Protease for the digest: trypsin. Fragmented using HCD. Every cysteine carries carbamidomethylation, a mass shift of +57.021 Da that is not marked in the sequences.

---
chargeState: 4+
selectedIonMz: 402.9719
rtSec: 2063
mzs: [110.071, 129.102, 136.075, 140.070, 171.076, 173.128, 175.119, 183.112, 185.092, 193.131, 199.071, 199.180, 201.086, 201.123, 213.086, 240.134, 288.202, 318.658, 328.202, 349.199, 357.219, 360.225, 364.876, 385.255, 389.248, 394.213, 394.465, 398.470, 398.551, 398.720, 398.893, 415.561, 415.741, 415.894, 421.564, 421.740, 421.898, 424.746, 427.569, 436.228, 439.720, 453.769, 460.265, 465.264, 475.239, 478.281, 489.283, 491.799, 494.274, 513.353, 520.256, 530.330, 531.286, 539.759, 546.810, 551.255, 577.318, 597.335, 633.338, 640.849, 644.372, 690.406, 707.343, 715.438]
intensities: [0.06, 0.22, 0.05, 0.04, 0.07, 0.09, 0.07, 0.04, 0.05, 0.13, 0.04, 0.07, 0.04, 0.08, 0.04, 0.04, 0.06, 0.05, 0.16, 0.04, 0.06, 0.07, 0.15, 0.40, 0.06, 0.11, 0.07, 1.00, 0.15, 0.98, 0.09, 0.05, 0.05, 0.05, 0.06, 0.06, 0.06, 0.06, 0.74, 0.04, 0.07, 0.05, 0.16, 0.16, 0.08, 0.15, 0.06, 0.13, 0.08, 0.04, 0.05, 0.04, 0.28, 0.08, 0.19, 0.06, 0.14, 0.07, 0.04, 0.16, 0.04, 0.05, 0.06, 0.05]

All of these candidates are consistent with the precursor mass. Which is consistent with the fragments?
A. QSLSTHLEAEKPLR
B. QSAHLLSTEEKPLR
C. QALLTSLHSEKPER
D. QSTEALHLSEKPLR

Answer: A, QSLSTHLEAEKPLR.

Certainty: firm
Fragment annotation:
* 110.07 = Imm-H
* 173.13 = int(SL-28)
* 175.12 = y1
* 183.11 = int(SL-18)
* 193.13 = y3^2
* 199.07 = b2-17
* 201.09 = int(EA)
* 201.12 = int(SL)
* 288.20 = y2
* 318.66 = b6-18^2
* 349.20 = y12^4
* 357.22 = y6^2
* 364.88 = y9^3
* 385.26 = y3
* 398.47 = prec-18^4
* 398.72 = prec-17^4
* 421.74 = y7^2
* 427.57 = y11^3
* 439.72 = b8-18^2
* 465.26 = y12^3
* 475.24 = b9-18^2
* 478.28 = y8^2
* 494.27 = y13^3
* 513.35 = y4
* 539.76 = b10-18^2
* 546.81 = y9^2
* 597.34 = y10^2
* 640.85 = y11^2